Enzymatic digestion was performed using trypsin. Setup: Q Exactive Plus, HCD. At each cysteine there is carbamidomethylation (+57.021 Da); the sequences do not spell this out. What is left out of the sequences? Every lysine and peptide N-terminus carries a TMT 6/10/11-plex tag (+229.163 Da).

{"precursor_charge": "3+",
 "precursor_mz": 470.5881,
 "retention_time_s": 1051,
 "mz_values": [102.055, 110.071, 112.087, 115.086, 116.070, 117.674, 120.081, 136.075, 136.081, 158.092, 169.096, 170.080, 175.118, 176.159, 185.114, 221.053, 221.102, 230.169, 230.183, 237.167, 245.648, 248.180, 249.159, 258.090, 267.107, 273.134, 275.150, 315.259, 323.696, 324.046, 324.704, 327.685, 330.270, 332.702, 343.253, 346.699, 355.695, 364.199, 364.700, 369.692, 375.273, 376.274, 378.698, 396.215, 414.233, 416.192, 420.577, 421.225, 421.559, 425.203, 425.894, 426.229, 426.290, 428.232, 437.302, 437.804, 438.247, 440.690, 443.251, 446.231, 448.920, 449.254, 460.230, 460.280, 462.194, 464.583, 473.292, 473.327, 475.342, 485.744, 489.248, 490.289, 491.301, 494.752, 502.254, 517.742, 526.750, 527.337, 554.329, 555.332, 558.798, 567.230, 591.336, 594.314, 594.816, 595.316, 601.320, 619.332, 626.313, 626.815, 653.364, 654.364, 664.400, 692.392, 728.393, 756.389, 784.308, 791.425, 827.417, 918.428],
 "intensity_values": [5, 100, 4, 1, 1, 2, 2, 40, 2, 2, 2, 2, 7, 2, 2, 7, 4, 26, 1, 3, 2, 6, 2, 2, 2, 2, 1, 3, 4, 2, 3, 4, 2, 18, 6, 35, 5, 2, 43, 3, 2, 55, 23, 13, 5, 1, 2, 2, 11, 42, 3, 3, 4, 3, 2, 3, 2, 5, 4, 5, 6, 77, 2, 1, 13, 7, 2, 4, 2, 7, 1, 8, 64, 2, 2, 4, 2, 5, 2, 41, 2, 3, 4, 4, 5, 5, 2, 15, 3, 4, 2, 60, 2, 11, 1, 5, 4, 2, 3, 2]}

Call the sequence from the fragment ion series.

Precursor m/z = 470.5881, charge = 3+, neutral mass = 1408.742 Da.

y series, C-terminal end first, starting from the mass of water plus a proton (19.018):
y1 376.274: +357.256 = K(+229.16)
y2 491.301: +115.027 = D
y3 654.364: +163.063 = Y
y4 791.425: +137.061 = H
From the last y ion to the intact peptide (MH+): 618.32 = an open gap

b ladder, read from the N-terminal end, beginning with a proton (1.007):
b1 343.253: +342.246 = L/I with the terminal +229.16
b2 490.289: +147.036 = M(+15.99)
b3 619.332: +129.043 = E
b4 756.389: +137.057 = H
Whole peptide (MH+, less water) minus the last b ion: 635.35 = an open gap

Match: LM[Oxidation]EHYDK, calculated mass 1408.743 Da. The mass differences alone cannot distinguish L from I.

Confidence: 0.99
Peaks accounted for: [(376.274, "y1"), (491.301, "y2"), (654.364, "y3"), (327.685, "y3^2"), (791.425, "y4"), (396.215, "y4^2"), (343.253, "b1"), (490.289, "b2"), (619.332, "b3"), (756.389, "b4"), (378.698, "b4^2"), (460.230, "b5^2"), (517.742, "b6^2"), (473.292, "y2-18"), (426.290, "b2-64"), (555.332, "b3-64"), (601.320, "b3-18"), (692.392, "b4-64"), (369.692, "b4-18^2"), (315.259, "a1"), (591.336, "a3"), (728.393, "a4"), (449.254, "precursor-64^3"), (464.583, "precursor-18^3"), (267.107, "internal EH"), (102.055, "imm(E)"), (110.071, "imm(H)"), (136.075, "imm(Y)"), (230.169, "cleaved tag")]